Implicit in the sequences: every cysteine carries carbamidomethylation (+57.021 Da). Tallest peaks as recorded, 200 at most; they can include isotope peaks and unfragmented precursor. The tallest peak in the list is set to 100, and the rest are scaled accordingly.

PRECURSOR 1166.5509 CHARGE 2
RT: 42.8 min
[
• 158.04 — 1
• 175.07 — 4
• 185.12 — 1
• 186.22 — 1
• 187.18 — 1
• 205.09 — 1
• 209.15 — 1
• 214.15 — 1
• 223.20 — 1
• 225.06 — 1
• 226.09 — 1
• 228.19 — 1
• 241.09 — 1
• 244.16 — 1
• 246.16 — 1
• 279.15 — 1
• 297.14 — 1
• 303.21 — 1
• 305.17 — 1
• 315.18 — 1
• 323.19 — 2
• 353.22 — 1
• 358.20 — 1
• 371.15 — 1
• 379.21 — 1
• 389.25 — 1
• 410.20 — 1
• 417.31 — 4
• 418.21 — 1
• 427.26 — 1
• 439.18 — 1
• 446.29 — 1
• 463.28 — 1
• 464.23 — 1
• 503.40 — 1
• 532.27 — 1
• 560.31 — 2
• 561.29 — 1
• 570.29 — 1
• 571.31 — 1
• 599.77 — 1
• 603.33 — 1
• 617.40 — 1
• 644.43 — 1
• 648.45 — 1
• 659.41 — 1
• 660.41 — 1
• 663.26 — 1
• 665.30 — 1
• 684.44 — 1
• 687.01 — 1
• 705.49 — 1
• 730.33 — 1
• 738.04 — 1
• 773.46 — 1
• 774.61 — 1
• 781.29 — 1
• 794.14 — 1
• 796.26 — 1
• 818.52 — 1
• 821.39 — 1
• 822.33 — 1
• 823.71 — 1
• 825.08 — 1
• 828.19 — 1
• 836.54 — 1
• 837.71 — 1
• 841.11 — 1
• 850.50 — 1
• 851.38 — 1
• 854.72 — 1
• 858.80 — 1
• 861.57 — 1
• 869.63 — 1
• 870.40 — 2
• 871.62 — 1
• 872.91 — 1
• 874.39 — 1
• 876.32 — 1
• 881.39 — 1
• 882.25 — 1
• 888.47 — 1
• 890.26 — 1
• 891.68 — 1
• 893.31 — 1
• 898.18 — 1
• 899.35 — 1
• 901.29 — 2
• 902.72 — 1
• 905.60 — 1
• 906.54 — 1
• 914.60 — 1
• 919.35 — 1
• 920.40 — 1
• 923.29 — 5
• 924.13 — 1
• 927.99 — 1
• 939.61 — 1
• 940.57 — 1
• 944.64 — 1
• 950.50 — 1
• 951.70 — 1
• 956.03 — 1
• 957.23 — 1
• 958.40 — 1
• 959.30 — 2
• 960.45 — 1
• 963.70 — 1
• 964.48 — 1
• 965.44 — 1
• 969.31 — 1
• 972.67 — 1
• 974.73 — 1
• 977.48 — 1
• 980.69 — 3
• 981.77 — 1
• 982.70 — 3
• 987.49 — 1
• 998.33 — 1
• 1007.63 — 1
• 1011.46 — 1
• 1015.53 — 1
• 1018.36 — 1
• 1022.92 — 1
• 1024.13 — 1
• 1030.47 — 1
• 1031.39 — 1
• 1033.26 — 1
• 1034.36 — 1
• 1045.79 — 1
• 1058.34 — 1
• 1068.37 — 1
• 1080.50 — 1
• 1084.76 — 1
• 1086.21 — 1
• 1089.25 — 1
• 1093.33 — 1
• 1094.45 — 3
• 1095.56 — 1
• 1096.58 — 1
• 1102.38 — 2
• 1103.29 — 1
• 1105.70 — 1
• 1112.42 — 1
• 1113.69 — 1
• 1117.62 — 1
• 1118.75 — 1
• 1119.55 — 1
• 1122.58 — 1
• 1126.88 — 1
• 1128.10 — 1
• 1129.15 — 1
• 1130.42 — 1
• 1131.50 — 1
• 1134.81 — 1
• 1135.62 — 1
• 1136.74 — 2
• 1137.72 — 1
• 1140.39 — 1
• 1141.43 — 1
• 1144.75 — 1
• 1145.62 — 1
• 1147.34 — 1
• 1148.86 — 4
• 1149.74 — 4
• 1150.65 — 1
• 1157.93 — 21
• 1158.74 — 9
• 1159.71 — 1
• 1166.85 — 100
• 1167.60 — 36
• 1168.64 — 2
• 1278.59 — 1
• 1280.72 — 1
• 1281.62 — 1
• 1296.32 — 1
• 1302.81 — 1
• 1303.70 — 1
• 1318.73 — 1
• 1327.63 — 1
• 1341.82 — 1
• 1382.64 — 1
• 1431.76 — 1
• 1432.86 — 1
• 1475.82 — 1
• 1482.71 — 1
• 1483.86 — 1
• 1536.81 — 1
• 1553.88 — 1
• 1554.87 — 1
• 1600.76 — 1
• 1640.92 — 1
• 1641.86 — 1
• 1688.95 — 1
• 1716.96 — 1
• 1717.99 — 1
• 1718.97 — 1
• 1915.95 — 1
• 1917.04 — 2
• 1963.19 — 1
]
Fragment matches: 175.07 y1, 417.31 y3, 532.27 y4, 660.41 y5, 773.46 y6, 1015.53 y8, 923.29 y14(2+), 980.69 y15(2+), 1102.38 y17(2+), 244.16 b2, 901.29 b7, 1030.47 b8, 1157.93 parent-H2O(2+), 418.21 y3 iso1, 1031.39 b8 iso1
Proposed sequence: ENEDRQEETWNKIQDLER - secure
PTMs: none
Molecular formula: C96H150N30O38
Precursor error: +6.2 ppm
Matched intensity: 13%
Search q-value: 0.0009
Species: Trypanosoma brucei
Precursor neutral mass: 2331.087 Da
Order taken from the database: R5-E7, T9-W10, N11-K12, L16-E17

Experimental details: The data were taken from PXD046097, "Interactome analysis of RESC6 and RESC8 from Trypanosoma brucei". organism=Trypanosoma brucei. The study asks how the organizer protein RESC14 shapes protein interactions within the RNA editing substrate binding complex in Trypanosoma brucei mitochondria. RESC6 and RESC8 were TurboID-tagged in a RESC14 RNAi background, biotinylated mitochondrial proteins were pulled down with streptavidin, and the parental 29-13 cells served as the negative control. The sample: strain: procyclic form 29-13; material: mitochondrial extract; extract: streptavidin pulldown of biotinylated proteins; genotype: RESC8-TurboID, RESC14 RNAi. Peptides were produced with trypsin as the protease. Spectra were recorded on Orbitrap Fusion Lumos using HCD fragmentation. Fragment tolerance: 0.5 m/z.